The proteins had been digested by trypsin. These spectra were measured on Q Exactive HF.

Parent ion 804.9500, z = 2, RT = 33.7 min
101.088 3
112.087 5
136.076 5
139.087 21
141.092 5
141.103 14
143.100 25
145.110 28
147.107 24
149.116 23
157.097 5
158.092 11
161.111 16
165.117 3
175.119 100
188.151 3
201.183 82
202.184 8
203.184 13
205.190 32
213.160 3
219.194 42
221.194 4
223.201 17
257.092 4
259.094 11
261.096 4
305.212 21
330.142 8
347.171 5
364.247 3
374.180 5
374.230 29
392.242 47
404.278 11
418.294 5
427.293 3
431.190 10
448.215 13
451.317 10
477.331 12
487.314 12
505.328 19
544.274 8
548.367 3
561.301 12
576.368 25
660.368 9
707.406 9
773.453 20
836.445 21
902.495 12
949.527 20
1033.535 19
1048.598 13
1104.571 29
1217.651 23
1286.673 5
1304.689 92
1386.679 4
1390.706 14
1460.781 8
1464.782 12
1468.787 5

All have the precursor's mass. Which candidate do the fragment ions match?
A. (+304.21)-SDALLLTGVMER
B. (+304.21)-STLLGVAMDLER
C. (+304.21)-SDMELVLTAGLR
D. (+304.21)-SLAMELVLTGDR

Option: D; peptide: (+304.21)-SLAMELVLTGDR. The b and y ions that match come to 3 for A, 3 for B, 3 for C and 17 for D.

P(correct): 99%
Fragment matches:
mz,ion
112.087,immonium R-NH3
158.092,y(1)-NH3
175.119,y(1)
213.160,LV internal
305.212,intact tag
330.142,y(3)-NH3
347.171,y(3)
364.247,a(1)
392.242,b(1)
427.293,LVLT internal
431.190,y(4)-NH3
448.215,y(4)
477.331,a(2)
487.314,b(2)-H2O
505.328,b(2)
544.274,y(5)-NH3
548.367,a(3)
561.301,y(5)
576.368,b(3)
660.368,y(6)
707.406,b(4)
773.453,y(7)
836.445,b(5)
902.495,y(8)
949.527,b(6)
1033.535,y(9)
1048.598,b(7)
1104.571,y(10)
1217.651,y(11)